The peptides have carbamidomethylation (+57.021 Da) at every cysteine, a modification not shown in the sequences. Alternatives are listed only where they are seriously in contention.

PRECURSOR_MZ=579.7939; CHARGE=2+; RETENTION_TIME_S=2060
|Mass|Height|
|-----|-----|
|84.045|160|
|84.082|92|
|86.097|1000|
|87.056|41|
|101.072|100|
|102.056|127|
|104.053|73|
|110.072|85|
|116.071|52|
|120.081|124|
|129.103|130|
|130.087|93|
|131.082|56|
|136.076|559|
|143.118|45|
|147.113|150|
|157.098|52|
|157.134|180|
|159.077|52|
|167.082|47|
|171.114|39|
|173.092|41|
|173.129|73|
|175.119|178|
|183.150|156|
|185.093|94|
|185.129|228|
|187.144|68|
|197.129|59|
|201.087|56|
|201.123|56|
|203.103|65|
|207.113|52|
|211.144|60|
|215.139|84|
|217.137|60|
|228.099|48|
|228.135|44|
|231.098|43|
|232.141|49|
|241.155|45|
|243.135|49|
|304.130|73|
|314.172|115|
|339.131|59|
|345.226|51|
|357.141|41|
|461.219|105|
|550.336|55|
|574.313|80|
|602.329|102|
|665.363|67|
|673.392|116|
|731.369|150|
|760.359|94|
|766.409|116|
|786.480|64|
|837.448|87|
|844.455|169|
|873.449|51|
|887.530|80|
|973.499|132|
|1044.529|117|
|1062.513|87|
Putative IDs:
  GTYATDVYLR (confidence 0.99)
Formula: C52H79N13O17
Calculated mass: 1157.5717 Da
Error: +1.3 ppm
Bond coverage: 6 of 9
Order not fixed by the main ion series: G1-T2, V7-L9
Ions assigned: imm(L/I) 86.097; a2 131.082; imm(Y) 136.076; b2 159.077; y1 175.119; b3-H2O 304.130; y4 550.336; y5 665.363; y6 766.409; y7 837.448

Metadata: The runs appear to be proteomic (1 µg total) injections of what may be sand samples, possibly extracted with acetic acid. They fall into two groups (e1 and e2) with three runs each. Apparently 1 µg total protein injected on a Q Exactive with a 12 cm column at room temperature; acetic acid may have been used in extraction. Proteolysis was carried out with trypsin. Note that fragmentation was by HCD.